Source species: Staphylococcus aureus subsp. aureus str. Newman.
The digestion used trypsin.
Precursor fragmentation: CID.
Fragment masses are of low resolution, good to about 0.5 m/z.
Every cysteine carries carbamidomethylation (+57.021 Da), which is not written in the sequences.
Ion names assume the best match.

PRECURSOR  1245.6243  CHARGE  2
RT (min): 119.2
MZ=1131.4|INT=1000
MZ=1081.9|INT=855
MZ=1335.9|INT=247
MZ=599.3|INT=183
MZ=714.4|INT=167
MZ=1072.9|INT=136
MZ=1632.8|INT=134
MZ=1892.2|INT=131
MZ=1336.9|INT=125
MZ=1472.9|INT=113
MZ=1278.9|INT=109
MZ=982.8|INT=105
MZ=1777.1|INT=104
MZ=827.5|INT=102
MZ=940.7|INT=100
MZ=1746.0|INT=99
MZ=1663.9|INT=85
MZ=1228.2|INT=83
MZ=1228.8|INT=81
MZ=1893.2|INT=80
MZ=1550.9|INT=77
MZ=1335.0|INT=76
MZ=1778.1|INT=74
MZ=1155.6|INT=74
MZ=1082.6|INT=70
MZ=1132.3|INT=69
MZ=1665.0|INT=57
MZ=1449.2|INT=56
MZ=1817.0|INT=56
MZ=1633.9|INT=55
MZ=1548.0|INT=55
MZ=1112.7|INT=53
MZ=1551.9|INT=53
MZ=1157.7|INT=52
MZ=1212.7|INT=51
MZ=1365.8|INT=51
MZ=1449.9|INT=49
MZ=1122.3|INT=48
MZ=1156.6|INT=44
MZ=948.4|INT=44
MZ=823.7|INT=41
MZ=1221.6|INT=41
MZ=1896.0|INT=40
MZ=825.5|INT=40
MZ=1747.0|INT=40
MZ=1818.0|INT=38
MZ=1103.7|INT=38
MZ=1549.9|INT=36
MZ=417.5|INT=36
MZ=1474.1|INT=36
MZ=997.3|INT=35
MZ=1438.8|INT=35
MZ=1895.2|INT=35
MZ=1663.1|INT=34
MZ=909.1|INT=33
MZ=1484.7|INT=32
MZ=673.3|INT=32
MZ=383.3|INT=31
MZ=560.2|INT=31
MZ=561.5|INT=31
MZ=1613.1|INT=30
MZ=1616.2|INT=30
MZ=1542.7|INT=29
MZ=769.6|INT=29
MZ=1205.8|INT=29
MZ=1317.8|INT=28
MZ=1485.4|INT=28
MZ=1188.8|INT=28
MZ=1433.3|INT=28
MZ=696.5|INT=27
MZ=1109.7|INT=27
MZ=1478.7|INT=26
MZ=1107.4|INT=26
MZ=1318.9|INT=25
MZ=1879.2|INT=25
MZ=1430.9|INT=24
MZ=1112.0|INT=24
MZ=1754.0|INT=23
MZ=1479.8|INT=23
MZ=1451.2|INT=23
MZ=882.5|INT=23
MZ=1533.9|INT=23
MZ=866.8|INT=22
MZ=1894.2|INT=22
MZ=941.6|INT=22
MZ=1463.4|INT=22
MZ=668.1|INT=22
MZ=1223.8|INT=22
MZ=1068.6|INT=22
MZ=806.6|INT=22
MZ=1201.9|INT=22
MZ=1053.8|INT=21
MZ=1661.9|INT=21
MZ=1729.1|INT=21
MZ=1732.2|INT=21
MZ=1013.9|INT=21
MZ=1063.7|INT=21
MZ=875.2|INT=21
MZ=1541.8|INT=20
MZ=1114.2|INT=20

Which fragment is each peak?
383.3 (y3 +DLK[Label:13C(6)15N(2)]) | 599.3 (y5 +TD) | 714.4 (y6 +D) | 827.5 (y7 +I) | 940.7 (y8 +L) | 1053.8 (y9 +I) | 1278.9 (y11 +PQ) | 1335.9 (y12 +G) | 1472.9 (y13 +H) | 1632.8 (y14 +C) | 1746.0 (y15 +I) | 1817.0 (y16 +A) | 982.8 (y17²⁺ +F) | 1081.9 (y19²⁺ +PT) | 1131.4 (y20²⁺ +V) | 1155.6 (b10) | 1212.7 (b11 +G) | 1550.9 (b14 +PQI) | 1663.9 (b15 +L) | 1777.1 (b16 +I) | 1892.2 (b17 +D) | 696.5 (y6-H2O) | 1317.8 (y12-H2O) | 1072.9 (y19-H2O²⁺) | 1533.9 (b14-NH3) | 941.6 (y8 isotope) | 1156.6 (b10 isotope) | 1336.9 (y12 isotope) | 1474.1 (y13 isotope) | 1551.9 (b14 isotope) | 1633.9 (y14 isotope) | 1665.0 (b15 isotope) | 1747.0 (y15 isotope) | 1778.1 (b16 isotope) | 1818.0 (y16 isotope) | 1893.2 (b17 isotope)

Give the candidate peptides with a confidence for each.
NDVPTFAICHGPQILIDTDDLK[Label:13C(6)15N(2)]
Assignment confidence: 99%

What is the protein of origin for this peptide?
Uncharacterized protein SAV1875 (SAV1875, P0A0K0), residues 97 to 118.

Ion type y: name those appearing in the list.
y3, y5, y6, y7, y8, y9, y11, y12, y13, y14, y15, y16, y17, y19 and y20.

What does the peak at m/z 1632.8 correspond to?
mz=1632.8; ion=y14; description=the last 14 residues (CHGPQILIDTDDLK), charge 1+

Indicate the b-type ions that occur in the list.
b10, b11, b14, b15, b16 and b17.